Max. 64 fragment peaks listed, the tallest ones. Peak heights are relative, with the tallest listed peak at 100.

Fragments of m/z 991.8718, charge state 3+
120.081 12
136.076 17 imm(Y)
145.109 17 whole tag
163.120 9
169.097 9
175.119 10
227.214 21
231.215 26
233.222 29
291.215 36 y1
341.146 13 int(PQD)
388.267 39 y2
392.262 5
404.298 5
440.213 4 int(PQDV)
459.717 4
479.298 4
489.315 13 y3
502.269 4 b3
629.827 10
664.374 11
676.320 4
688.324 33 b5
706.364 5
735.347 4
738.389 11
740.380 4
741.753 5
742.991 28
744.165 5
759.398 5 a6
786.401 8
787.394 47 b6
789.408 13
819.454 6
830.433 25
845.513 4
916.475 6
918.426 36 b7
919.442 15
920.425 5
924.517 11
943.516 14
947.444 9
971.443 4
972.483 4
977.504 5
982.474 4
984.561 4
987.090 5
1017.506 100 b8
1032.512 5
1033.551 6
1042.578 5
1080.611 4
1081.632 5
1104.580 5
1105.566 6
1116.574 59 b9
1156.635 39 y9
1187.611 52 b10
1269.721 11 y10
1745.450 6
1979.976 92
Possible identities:
- (itraq4)-EVEADVMVVAAYGLILPQDVLDTPK(itraq4) (confident, 99%)
Explained intensity: 52%; Backbone bonds with an ion: 12 of 24; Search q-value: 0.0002; Protein match: Methionyl-tRNA formyltransferase (fmt, B4RPX5); Measured neutral mass: 2972.594 Da; Order not fixed by the main ion series: E1-E3, A4-D5, A11-I15, P17-D22

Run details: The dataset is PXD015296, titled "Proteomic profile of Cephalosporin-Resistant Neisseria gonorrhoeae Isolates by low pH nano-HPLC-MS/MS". Organism: Neisseria gonorrhoeae. Conditions of this sample: material: cells; medium: GC agar; time: 20 h growth; extract: whole-cell lysate, tryptic peptides; itraq channels: reference strain ATCC 49226 (114) and three cephalosporin-resistant clinical isolates (115, 116, 117). Cleaved with trypsin. Measurements were performed with Q Exactive as the instrument.